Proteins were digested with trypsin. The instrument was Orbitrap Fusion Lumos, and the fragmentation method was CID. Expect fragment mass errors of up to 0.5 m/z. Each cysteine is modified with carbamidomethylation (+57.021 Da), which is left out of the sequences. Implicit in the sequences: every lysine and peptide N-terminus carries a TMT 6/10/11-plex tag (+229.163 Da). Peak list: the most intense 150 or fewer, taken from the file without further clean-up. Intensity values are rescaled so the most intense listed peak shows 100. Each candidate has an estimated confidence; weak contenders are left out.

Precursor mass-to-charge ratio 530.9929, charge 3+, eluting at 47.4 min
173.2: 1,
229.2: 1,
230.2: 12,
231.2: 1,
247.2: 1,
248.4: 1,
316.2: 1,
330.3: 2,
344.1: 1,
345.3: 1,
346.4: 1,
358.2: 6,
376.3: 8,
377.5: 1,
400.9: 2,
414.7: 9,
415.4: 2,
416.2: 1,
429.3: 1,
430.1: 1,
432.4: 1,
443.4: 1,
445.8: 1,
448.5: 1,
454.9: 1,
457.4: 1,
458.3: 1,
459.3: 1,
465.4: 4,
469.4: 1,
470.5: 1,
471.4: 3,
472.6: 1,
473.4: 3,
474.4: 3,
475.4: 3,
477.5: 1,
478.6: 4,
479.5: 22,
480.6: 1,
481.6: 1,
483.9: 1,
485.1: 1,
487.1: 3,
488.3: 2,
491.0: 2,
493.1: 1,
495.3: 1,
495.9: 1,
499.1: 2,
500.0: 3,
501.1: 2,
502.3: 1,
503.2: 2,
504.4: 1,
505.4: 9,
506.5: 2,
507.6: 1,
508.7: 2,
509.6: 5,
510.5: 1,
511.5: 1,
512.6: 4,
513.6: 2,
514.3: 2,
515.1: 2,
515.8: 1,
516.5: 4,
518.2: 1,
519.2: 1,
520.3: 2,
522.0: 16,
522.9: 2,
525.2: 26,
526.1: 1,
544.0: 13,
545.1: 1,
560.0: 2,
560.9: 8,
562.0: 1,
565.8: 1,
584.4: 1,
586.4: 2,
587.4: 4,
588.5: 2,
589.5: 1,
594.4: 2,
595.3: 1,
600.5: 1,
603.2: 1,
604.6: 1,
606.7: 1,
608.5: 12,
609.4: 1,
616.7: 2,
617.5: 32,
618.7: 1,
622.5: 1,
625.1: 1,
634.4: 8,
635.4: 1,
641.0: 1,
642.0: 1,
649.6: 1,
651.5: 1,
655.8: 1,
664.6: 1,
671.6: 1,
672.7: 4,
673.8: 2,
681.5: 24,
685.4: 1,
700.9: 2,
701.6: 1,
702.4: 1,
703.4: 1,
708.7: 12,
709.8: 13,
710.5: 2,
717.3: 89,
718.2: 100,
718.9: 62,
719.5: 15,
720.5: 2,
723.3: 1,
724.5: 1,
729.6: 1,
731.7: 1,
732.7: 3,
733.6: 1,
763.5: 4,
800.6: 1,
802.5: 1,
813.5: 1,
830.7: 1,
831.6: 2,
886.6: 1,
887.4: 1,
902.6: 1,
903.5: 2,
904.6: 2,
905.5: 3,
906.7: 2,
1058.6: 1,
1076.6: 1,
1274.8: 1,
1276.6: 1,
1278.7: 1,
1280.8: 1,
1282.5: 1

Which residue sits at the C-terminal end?
Lysine (K)

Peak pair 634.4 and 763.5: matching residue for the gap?
Subtraction gives 129.1, which matches the residue mass of glutamate (E) (129.0).

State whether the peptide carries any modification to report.
Negative.

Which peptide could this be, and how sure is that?
QLKEEEK
Est. probability: 0.85
Runners-up: LQKEEEK (0.15)
The evidence is split between these peptides.

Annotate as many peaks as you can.
358.2 is b1, 376.3 is y1, 377.5 is y1 M+1, 414.7 is b3^2, 471.4 is b2, 479.5 is b4^2, 505.4 is y2, 506.5 is y2 M+1, 525.2 is prec-18^3, 544.0 is b5^2, 560.9 is y5^2, 608.5 is b6^2 or y6-18^2, 617.5 is y6^2, 634.4 is y3, 635.4 is y3 M+1, 763.5 is y4

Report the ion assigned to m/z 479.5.
The peak at m/z 479.5 is the ion b4^2, which here means the first 4 residues (QLKE), charge 2+.

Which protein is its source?
Probable ATP-dependent RNA helicase DDX41 (DDX41, Q9UJV9), residues 109 to 115.

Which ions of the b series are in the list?
b1, b2, b3, b4 and b5.

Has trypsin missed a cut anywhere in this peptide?
The count is 1, after K3.